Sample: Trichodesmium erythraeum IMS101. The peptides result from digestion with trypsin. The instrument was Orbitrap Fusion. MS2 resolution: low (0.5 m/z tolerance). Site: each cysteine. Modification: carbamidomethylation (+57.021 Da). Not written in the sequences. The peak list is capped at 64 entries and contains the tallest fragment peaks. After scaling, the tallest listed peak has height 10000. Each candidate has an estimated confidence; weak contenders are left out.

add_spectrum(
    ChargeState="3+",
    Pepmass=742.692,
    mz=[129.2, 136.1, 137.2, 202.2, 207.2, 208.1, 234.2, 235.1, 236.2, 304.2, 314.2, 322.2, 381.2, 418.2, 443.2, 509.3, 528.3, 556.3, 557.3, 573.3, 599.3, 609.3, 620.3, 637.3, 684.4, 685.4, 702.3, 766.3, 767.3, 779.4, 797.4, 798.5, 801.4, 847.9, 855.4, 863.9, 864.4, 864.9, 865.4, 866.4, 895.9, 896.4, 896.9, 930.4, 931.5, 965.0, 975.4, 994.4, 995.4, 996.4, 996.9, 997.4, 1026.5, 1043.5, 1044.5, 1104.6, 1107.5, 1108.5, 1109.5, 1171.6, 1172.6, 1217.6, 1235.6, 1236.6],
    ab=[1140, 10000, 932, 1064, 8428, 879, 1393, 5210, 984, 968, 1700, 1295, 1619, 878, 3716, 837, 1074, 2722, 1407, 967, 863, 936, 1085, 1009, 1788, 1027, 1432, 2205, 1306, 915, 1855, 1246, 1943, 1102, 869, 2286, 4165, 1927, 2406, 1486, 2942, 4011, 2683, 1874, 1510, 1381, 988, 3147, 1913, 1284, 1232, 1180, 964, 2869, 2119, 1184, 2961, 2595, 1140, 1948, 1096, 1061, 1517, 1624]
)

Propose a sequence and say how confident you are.
YASNPTDELKIEVEQQM[Oxidation]SK
Probability: 0.99

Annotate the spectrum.
- imm(Y), 136.1
- a2, 207.2
- y2, 234.2
- b2, 235.1
- b3, 322.2
- y3, 381.2
- b4-H2O, 418.2
- y4, 509.3
- y5-NH3, 620.3
- y5, 637.3
- y6, 766.3
- y6 isotope, 767.3
- y14²⁺, 847.9
- y7, 865.4
- y7 isotope, 866.4
- y15²⁺, 896.4
- y8, 994.4
- y8 isotope, 995.4
- b17²⁺ or y17²⁺, 996.9
- y9, 1107.5
- y9 isotope, 1108.5
- y10-H2O, 1217.6
- y10, 1235.6

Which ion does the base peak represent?
Peak at m/z 136.1, assigned imm(Y): the immonium ion of tyrosine.